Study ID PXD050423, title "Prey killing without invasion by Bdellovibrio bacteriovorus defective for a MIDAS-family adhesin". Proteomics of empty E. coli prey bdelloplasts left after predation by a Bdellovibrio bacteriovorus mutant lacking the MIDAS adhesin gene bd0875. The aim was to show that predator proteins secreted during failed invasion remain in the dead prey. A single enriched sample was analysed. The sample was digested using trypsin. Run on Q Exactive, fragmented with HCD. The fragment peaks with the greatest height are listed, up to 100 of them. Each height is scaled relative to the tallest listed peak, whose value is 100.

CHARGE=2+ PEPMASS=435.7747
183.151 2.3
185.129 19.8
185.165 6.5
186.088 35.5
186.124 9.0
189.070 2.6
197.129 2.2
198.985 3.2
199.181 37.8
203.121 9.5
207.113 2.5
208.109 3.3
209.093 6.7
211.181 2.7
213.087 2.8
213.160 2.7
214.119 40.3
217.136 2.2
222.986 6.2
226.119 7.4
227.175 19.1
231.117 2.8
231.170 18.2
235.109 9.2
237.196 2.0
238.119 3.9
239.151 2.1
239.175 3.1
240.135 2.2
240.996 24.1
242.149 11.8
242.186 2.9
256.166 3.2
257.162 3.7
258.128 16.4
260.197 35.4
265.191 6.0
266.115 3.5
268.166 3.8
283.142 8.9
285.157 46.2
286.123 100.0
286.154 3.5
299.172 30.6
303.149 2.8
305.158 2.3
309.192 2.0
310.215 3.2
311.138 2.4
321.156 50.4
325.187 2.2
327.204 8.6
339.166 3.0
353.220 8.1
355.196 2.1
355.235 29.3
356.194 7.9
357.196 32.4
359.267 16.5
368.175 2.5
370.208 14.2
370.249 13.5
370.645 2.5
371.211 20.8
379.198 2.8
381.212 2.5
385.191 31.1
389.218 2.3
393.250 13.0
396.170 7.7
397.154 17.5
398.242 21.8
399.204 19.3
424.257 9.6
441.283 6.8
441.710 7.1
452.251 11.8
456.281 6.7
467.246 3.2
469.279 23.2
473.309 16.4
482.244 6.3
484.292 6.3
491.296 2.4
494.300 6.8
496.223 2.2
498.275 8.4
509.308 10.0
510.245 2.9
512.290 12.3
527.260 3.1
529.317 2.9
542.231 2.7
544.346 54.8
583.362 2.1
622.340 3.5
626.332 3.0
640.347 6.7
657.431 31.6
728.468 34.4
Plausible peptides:
  (carb)-VAIANVLK (prob. 90%)
Modified residues: carbamylation on the N-terminus | Monoisotopic mass: 869.5335 Da | Precursor error: +1.6 ppm | Explained intensity: 34% | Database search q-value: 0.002 | Observed mass: 869.535 Da
Peaks accounted for:
* 260.197 = y2
* 359.267 = y3
* 473.309 = y4
* 544.346 = y5
* 657.431 = y6
* 728.468 = y7
* 214.119 = b2
* 327.204 = b3
* 398.242 = b4
* 512.290 = b5
* 242.186 = y2-H2O
* 456.281 = y4-NH3
* 309.192 = b3-H2O
* 186.124 = a2
* 370.249 = a4
* 484.292 = a5
* 256.166 = int(AIA)
* 285.157 = int(ANV)
* 299.172 = int(IAN)
* 370.208 = int(AIAN)